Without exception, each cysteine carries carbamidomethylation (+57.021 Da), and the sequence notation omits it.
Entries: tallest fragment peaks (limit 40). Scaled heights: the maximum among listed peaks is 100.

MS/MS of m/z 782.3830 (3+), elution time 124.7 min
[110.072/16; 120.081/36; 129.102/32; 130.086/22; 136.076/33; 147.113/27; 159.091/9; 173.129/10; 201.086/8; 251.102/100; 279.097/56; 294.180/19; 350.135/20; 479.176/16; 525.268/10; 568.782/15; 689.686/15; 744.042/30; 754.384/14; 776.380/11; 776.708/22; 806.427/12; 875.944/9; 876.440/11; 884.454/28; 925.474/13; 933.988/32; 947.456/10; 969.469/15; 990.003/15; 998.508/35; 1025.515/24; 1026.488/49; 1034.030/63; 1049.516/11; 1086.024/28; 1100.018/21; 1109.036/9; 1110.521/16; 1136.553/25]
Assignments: y1+ (147.113) | y2+ (294.180) | y7+ (806.427) | y9+ (1049.516) | y9++ (525.268) | y10+ (1136.553) | y10++ (568.782) | y16++ (884.454) | y17++ (933.988) | y18++ (998.508) | y19++ (1034.030) | y19+++ (689.686) | y20+++ (744.042) | b2+ (279.097) | b3+ (350.135) | b4+ (479.176) | b9+ (947.456) | b10+ (1110.521) | b18++ (969.469) | b19++ (1026.488) | b20++ (1100.018) | y1-H2O+ (129.102) | y1-NH3+ (130.086) | y16-NH3++ (875.944) | y17-NH3++ (925.474) | y18-NH3++ (990.003) | y19-NH3++ (1025.515) | a2+ (251.102) | prec-H2O+++ (776.380) | prec-NH3+++ (776.708) | int. AE (201.086) | immonium F (120.081) | immonium Y (136.076) | immonium W (159.091) | y16-NH3++ isotope (876.440)
ID: DYAEVGRVGYVSGWGRNANFK
Confidence: very strong, 99%
PTMs: none | Precursor mass error: -3.3 ppm | Cleavages seen: 13 of 20 | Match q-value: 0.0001 | From protein: Haptoglobin (HP, P00738) | Species: Homo sapiens | Neutral mass: 2344.127 Da | Order not shown by the fragments: G6-G9, G13-W14, G15-A18

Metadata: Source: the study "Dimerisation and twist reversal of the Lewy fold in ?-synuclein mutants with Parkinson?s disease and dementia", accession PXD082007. The sample originates from Homo sapiens. Conditions of this sample: material: brain; extract: sarkosyl-insoluble fraction; method: label-free LC-MS/MS, Q Exactive Plus. Digestion was done with trypsin. MS/MS fragmentation: HCD.